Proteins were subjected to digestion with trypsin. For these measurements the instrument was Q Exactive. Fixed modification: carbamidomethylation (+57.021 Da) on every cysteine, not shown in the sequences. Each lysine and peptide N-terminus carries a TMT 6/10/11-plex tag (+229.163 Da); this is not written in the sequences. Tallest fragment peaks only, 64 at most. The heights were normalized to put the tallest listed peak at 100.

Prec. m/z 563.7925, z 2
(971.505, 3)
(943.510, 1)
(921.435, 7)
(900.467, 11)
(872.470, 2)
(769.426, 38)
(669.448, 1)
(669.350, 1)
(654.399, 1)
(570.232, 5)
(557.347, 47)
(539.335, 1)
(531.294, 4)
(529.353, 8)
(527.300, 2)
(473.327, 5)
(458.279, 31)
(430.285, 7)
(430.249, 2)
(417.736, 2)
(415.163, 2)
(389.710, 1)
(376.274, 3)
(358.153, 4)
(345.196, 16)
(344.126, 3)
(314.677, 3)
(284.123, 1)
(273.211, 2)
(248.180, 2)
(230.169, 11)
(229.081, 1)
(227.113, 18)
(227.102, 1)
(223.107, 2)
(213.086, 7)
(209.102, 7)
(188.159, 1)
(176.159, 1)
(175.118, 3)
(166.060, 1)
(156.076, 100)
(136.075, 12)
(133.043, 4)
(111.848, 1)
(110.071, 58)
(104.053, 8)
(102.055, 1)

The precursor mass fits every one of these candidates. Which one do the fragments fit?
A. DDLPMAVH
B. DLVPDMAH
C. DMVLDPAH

B
Matched b and y ions: 3 for A, 11 for B and 5 for C.

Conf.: very high, 99%
Annotation:
ion	m/z
immonium M	104.05
immonium H	110.07
y1	156.08
y2-H2O	209.10
internal-PD	213.09
y2	227.11
cleaved tag	230.17
internal-PDM	344.13
b1	345.20
y3	358.15
internal-PDMA	415.16
a2	430.29
b2	458.28
a3	529.35
b3-H2O	539.34
b3	557.35
y5	570.23
b4	654.40
b5	769.43
a6	872.47
b6	900.47
a7	943.51
b7	971.51